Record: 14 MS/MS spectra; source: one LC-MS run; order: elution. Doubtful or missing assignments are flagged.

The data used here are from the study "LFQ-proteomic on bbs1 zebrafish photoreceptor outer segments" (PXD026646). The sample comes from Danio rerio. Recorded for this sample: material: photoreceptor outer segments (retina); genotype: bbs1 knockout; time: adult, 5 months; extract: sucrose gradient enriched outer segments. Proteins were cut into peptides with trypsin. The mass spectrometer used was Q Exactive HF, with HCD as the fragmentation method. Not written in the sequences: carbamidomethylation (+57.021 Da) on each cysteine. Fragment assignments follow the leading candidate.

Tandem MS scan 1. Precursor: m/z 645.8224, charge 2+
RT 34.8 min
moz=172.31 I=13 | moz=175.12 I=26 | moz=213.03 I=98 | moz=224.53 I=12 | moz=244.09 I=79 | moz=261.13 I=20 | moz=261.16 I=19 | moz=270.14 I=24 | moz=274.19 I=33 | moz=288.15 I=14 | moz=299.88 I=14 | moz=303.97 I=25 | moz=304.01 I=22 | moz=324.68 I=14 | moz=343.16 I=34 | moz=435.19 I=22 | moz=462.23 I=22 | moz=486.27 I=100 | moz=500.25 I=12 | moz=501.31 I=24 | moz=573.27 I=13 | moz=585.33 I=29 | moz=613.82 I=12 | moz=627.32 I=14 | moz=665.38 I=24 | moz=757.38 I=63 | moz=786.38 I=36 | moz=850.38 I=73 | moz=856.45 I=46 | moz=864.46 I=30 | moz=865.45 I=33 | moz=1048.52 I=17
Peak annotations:
m/z 261.16: y2
m/z 486.27: y4
m/z 585.33: y5
m/z 757.38: y7
m/z 856.45: y8
m/z 288.15: b3
m/z 435.19: b4
m/z 270.14: b3-H2O
m/z 573.27: b6-H2O
m/z 613.82: p-CH4SO++
Rank 1: SSLM[+15.9949]VGDVPQNK
Estimated confidence: 99%
Chemical formula: C53H91N15O20S; Explained intensity: 34%; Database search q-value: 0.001; Order not fixed by the main ion series: S1-L3, G6-D7, P9-Q10, N11-K12

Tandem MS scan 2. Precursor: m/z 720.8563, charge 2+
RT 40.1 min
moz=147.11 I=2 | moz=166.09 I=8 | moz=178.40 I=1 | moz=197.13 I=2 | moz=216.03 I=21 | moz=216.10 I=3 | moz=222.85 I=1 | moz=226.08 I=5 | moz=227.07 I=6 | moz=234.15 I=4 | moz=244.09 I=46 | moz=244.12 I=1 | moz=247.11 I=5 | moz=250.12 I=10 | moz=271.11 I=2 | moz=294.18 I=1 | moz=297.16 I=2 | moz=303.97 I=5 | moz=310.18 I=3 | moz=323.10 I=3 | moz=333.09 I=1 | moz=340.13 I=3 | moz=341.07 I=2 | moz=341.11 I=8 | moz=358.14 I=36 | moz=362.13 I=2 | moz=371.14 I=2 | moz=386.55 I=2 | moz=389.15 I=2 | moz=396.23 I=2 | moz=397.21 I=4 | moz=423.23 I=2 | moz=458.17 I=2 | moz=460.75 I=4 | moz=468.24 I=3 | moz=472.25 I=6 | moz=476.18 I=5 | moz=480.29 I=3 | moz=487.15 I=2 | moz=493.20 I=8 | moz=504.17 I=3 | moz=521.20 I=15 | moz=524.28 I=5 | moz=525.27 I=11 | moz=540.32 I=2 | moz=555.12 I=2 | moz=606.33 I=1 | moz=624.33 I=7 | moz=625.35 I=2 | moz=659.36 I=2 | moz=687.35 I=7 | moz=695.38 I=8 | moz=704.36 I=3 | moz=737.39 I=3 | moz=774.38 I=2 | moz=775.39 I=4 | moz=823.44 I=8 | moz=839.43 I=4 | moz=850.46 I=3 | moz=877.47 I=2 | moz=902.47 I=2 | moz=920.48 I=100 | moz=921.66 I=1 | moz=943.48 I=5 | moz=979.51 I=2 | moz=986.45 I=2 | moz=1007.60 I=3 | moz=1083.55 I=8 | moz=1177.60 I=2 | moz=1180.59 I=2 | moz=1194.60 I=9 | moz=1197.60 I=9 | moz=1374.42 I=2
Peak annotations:
m/z 147.11: y1
m/z 310.18: y2
m/z 480.29: y4
m/z 737.39: y6
m/z 850.46: y7
m/z 979.51: y8
m/z 1194.60: y10
m/z 247.11: b2
Rank 1: VM[+15.9949]SQEIQEAVYK
Estimated confidence: 90%
Chemical formula: C62H101N15O22S; Explained intensity: 6%; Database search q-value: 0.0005; Order not fixed by the main ion series: V1-M2, S3-Q4, Q7-E8, A9-V10

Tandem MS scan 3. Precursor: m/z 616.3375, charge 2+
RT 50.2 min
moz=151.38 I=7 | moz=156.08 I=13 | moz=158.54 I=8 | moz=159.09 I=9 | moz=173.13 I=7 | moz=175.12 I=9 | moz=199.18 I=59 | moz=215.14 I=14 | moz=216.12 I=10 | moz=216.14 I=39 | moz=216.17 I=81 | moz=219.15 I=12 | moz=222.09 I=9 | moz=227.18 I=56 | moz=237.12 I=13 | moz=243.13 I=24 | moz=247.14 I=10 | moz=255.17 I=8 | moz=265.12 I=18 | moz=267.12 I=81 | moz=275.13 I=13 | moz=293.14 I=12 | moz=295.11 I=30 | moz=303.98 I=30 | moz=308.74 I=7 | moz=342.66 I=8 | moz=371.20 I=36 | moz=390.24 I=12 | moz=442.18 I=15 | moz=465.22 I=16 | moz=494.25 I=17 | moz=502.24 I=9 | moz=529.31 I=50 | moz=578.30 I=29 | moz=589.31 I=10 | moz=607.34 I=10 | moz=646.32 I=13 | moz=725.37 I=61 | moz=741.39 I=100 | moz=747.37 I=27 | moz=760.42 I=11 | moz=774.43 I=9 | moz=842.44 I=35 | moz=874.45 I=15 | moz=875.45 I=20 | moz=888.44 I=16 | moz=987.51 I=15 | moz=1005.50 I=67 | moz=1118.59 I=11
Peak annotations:
m/z 175.12: y1
m/z 529.31: y5
m/z 741.39: y7
m/z 371.20: y7++
m/z 842.44: y8
m/z 1005.50: y9
m/z 1118.59: y10
m/z 227.18: b2
m/z 390.24: b3
m/z 494.25: y9-H2O++
m/z 199.18: a2
m/z 607.34: p-H2O++
Rank 1: ILYTPDSPAVR
Estimated confidence: 99%
Chemical formula: C56H90N14O17; Explained intensity: 39%; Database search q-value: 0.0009; Order not fixed by the main ion series: P5-D6, S7-V10

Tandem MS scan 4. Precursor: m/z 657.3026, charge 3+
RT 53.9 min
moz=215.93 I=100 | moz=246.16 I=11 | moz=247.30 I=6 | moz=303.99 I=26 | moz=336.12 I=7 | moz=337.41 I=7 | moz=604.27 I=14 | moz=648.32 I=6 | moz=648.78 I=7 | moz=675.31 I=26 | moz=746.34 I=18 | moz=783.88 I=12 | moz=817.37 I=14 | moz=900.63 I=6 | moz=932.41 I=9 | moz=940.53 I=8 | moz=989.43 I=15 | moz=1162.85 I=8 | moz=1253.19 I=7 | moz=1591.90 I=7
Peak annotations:
m/z 246.16: y2
m/z 604.27: y5
m/z 675.31: y6
m/z 746.34: y7
m/z 817.37: y8
m/z 932.41: y9
m/z 989.43: y10
Rank 1: AM[+15.9949]TTLNIGYGDAAAQDDAR
Estimated confidence: 90%
Chemical formula: C80H128N24O32S; Explained intensity: 34%; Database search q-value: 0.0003; Order not fixed by the main ion series: A1-Y9, Q15-D17, A18-R19

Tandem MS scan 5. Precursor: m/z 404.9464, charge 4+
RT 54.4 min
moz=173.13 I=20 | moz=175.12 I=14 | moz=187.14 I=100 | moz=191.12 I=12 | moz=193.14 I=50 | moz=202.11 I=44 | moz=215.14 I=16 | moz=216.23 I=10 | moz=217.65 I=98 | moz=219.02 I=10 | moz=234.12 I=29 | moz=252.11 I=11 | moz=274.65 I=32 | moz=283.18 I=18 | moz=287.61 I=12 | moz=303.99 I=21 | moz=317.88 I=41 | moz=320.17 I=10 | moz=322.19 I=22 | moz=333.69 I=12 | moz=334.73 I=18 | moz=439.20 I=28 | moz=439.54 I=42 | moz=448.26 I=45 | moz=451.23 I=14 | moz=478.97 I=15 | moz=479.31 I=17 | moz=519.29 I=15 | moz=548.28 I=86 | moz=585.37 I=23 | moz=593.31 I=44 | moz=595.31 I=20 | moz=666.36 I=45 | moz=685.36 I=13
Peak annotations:
m/z 175.12: y1
m/z 322.19: y2
m/z 451.23: y3
m/z 548.28: y4
m/z 274.65: y4++
m/z 439.20: y10+++
m/z 439.54: y10+++ iso1
Rank 1: TSIHNFMTHPEFR
Estimated confidence: 90%
Chemical formula: C72H105N21O20S; Explained intensity: 24%; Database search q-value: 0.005; Order not fixed by the main ion series: T1-I3, H4-H9

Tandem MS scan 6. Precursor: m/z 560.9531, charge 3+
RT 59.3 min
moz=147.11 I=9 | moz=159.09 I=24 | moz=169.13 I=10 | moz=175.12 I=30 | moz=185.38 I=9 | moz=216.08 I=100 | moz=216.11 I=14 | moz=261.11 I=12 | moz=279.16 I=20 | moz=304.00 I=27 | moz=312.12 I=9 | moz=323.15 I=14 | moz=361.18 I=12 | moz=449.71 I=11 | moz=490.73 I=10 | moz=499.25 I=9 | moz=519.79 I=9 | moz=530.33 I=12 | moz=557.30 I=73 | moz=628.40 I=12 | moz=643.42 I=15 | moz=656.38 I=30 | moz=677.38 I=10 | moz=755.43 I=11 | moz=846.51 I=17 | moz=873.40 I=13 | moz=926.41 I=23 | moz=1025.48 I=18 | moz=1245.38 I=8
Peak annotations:
m/z 175.12: y1
m/z 361.18: y3
m/z 557.30: y5
m/z 279.16: y5++
m/z 656.38: y6
m/z 755.43: y7
m/z 926.41: b8
m/z 1025.48: b9
m/z 159.09: immonium W
Rank 1: SSQHSVNWVVPVADR
Estimated confidence: 90%
Chemical formula: C73H113N23O23; Explained intensity: 42%; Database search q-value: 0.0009; Order not fixed by the main ion series: S1-W8, P11-V12, A13-D14

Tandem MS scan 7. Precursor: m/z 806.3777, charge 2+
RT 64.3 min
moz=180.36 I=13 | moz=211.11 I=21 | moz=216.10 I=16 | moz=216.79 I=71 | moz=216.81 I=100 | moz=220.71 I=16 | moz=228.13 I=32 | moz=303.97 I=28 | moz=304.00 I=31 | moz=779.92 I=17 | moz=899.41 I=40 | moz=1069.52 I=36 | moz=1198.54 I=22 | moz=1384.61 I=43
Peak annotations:
m/z 899.41: y7
m/z 1069.52: y9
m/z 1198.54: y10
m/z 1384.61: y12
m/z 228.13: b2
m/z 211.11: b2-NH3
Rank 1: VQDAEGLYCSGWVK
Estimated confidence: 90%
Chemical formula: C71H106N18O23S; Explained intensity: 40%; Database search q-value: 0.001; Order not fixed by the main ion series: V1-Q2, D3-A4, G6-L7, Y8-K14

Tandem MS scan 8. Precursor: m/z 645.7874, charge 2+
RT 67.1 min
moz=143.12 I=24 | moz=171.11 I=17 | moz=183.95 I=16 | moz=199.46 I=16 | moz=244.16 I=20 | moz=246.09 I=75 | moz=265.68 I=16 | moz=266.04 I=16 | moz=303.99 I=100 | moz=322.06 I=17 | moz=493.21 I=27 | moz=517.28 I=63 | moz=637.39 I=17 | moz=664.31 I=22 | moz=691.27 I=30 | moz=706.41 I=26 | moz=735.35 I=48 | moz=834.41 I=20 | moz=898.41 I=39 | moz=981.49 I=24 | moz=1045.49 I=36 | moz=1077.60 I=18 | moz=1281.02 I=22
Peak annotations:
m/z 517.28: y4
m/z 664.31: y5
m/z 735.35: y6
m/z 898.41: y7
m/z 1045.49: y8
m/z 246.09: b2
m/z 834.41: y7-CH4SO
Rank 1: MNFYAM[+15.9949]PSWK
Estimated confidence: 99%
Chemical formula: C60H83N13O15S2; Explained intensity: 43%; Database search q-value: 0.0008; Order not fixed by the main ion series: M1-N2, P7-K10

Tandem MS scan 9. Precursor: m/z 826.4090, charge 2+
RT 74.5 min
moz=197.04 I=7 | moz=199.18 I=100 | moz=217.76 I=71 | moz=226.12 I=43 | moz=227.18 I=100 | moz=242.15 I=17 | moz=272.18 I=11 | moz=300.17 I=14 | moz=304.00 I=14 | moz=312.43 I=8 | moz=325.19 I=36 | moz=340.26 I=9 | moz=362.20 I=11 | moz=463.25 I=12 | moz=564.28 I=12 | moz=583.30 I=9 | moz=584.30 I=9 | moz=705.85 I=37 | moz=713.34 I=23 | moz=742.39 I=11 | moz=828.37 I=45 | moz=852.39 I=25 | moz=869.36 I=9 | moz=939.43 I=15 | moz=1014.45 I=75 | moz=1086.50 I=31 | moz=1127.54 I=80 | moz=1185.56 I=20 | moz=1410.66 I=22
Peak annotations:
m/z 583.30: y4
m/z 852.39: y7
m/z 939.43: y8
m/z 1086.50: y9
m/z 1185.56: y10
m/z 1410.66: y12
m/z 705.85: y12++
m/z 242.15: b2
m/z 325.19: internal PQV
Rank 1: LQPQVFSPGDYICK
Estimated confidence: 90%
Chemical formula: C75H114N18O22S; Explained intensity: 24%; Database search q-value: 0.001; Order not fixed by the main ion series: L1-Q2, P3-Q4, P8-D10, Y11-K14

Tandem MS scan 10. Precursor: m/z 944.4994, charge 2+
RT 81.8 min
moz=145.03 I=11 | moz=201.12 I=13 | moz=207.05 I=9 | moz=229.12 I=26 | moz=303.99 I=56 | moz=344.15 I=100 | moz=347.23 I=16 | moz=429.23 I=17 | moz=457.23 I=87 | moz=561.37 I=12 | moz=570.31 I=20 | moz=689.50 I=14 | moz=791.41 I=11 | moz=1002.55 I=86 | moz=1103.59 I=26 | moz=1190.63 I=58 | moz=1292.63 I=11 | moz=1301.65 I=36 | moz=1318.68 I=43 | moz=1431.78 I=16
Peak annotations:
m/z 347.23: y3
m/z 561.37: y5
m/z 1002.55: y9
m/z 1103.59: y10
m/z 1190.63: y11
m/z 1318.68: y12
m/z 1431.78: y13
m/z 229.12: b2
m/z 344.15: b3
m/z 457.23: b4
m/z 570.31: b5
m/z 1301.65: y12-NH3
m/z 201.12: a2
m/z 429.23: a4
Rank 1: DLDLIQSTPQESTLSLK
Estimated confidence: 99%
Chemical formula: C81H138N20O31; Explained intensity: 83%; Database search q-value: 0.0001; Order not fixed by the main ion series: D1-L2, P9-S12, T13-L14, S15-K17

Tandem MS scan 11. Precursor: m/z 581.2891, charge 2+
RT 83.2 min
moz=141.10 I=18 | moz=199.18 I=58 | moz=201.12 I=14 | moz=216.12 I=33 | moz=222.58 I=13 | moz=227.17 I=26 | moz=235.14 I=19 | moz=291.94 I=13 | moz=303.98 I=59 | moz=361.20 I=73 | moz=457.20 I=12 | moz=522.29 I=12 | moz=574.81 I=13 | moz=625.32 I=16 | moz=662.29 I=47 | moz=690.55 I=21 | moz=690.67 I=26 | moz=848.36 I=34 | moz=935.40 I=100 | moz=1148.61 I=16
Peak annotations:
m/z 361.20: y2
m/z 662.29: y5
m/z 848.36: y6
m/z 935.40: y7
m/z 227.17: b2
m/z 199.18: a2
m/z 201.12: internal LS
Rank 1: LLSWADDWR
Estimated confidence: 99%
Chemical formula: C54H76N14O15; Explained intensity: 56%; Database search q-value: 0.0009; Order not fixed by the main ion series: A5-D7, W8-R9

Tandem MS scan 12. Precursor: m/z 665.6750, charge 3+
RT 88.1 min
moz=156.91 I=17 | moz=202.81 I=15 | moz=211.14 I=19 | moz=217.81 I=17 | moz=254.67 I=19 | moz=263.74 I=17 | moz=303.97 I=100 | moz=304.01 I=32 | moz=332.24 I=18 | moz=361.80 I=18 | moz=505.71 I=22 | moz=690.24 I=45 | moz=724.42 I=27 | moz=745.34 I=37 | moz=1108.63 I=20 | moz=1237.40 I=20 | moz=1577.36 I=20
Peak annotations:
m/z 745.34: y7
m/z 211.14: b2
m/z 724.42: b7
Rank 1: IPIVSVDVPSGWDADEPAK
Estimated confidence: 60%

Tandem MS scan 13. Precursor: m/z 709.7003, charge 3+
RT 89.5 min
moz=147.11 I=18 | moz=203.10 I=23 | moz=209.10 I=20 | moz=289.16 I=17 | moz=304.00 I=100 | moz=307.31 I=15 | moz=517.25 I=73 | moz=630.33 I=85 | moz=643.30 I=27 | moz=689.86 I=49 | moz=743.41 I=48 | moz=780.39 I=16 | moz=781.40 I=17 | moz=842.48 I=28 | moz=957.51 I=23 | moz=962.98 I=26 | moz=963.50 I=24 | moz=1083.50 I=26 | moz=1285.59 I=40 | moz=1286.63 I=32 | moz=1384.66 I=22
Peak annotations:
m/z 289.16: y3
m/z 517.25: y5
m/z 630.33: y6
m/z 743.41: y7
m/z 842.48: y8
m/z 957.51: y9
m/z 962.98: y18++
m/z 203.10: b2
m/z 1285.59: b12
m/z 643.30: b12++
m/z 1384.66: b13
Rank 1: TTAALEHFGEIDVLINNGGR
Estimated confidence: 90%
Chemical formula: C92H147N27O31; Explained intensity: 56%; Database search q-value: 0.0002; Order not fixed by the main ion series: A3-I11, G18-R20

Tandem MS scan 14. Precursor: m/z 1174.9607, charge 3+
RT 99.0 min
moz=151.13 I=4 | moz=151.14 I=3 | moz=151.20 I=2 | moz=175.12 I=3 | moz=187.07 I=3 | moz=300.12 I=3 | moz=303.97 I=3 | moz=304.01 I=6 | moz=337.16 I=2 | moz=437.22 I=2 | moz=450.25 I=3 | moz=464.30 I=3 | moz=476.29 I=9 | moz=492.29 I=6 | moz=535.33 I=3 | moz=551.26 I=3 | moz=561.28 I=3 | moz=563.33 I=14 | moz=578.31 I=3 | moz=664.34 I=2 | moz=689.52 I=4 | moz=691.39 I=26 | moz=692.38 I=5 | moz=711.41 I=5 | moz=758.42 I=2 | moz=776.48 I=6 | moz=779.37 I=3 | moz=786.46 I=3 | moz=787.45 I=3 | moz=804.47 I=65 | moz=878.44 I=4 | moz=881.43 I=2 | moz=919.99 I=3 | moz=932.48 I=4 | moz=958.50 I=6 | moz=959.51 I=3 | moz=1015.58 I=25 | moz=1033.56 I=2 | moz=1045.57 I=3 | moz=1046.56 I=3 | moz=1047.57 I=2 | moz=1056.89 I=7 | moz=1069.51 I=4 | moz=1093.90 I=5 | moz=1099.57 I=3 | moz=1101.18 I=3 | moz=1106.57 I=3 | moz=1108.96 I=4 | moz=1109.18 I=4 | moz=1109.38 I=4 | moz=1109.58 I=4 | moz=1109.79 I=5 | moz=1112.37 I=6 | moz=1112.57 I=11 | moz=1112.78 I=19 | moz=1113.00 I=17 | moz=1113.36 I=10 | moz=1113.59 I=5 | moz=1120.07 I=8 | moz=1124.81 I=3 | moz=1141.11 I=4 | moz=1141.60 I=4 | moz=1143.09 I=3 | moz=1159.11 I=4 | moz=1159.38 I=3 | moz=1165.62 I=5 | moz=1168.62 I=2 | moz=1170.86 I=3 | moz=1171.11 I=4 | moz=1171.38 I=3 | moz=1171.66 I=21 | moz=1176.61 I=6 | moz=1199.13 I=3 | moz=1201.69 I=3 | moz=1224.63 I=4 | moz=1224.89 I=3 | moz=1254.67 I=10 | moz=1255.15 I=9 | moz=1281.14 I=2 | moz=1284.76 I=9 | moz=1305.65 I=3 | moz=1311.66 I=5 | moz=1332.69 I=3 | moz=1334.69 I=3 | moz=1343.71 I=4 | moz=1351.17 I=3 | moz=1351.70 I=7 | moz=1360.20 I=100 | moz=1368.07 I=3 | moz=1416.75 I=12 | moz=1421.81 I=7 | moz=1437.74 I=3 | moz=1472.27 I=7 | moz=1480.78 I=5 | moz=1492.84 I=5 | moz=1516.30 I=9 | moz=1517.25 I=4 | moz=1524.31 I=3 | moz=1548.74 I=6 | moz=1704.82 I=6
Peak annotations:
m/z 175.12: y1
m/z 476.29: y4
m/z 1015.58: y9
m/z 1171.66: y11
m/z 1284.76: y12
m/z 1421.81: y13
m/z 711.41: y13++
m/z 1492.84: y14
m/z 919.99: y17++
m/z 1141.11: y21++
m/z 1311.66: y24++
m/z 1360.20: y25++
m/z 1416.75: y26++
m/z 1480.78: y27++
m/z 1516.30: y28++
m/z 1056.89: y29+++
m/z 1099.57: y30+++
m/z 492.29: b4
m/z 563.33: b5
m/z 691.39: b6
m/z 804.47: b7
m/z 1120.07: b20++
m/z 1176.61: b21++
m/z 1254.67: b23++
m/z 1524.31: b28++
m/z 1351.70: y25-NH3++
m/z 1472.27: y27-NH3++
m/z 786.46: b7-H2O
m/z 787.45: b7-NH3
m/z 1224.63: b11-H2O
m/z 464.30: a4
m/z 535.33: a5
m/z 776.48: a7
m/z 337.16: internal QHA
m/z 450.25: internal IQHA
Rank 1: LIQHAQIPPEDSEIITNMAHLGVPIITDSTLR
Estimated confidence: 90%
Chemical formula: C155H256N42O49S; Explained intensity: 60%; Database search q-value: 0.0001; Order not fixed by the main ion series: P9-D11, S12-I15, T16-M18, G22-V23, P24-D28, S29-L31